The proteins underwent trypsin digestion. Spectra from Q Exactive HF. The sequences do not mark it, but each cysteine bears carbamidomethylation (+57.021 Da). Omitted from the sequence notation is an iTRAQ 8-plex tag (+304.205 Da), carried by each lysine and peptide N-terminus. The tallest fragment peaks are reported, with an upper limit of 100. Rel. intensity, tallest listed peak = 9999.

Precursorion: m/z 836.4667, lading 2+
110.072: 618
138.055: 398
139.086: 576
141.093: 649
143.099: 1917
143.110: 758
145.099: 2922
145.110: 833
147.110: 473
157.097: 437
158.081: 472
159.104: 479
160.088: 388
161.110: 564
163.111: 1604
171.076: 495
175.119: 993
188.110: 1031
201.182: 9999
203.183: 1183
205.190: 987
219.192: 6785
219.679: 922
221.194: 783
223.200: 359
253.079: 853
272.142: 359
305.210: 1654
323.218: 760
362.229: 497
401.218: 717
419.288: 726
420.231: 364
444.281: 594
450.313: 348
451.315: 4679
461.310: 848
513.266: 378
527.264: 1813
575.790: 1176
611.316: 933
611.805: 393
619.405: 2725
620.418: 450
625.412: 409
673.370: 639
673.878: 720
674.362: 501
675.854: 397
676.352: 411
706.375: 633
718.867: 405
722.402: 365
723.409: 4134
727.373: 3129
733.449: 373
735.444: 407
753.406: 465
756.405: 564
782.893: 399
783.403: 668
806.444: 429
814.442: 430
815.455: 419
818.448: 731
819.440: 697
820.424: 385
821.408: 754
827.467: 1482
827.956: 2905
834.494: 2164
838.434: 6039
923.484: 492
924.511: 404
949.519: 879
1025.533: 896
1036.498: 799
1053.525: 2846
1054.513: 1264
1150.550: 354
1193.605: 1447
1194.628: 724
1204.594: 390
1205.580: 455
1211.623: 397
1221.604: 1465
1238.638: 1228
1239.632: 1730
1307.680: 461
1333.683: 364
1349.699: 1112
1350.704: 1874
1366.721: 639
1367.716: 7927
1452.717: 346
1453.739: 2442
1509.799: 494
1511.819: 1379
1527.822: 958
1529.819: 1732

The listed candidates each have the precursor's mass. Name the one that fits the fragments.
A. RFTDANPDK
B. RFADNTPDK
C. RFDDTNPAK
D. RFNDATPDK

The answer is RFDDTNPAK, option C.

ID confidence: 0.99
Peak assignments: 451.315 y1, 619.405 y3, 733.449 y4, 834.494 y5, 949.519 y6, 1211.623 y8, 461.310 b1, 723.409 b3, 838.434 b4, 1053.525 b6, 527.264 b6(2+), 575.790 b7(2+), 1221.604 b8, 611.316 b8(2+), 1193.605 y8-18, 706.375 b3-17, 820.424 b4-18, 821.408 b4-17, 1036.498 b6-17, 1204.594 b8-17, 1025.533 a6, 827.467 precursor-18(2+), 827.956 precursor-17(2+), 305.210 whole tag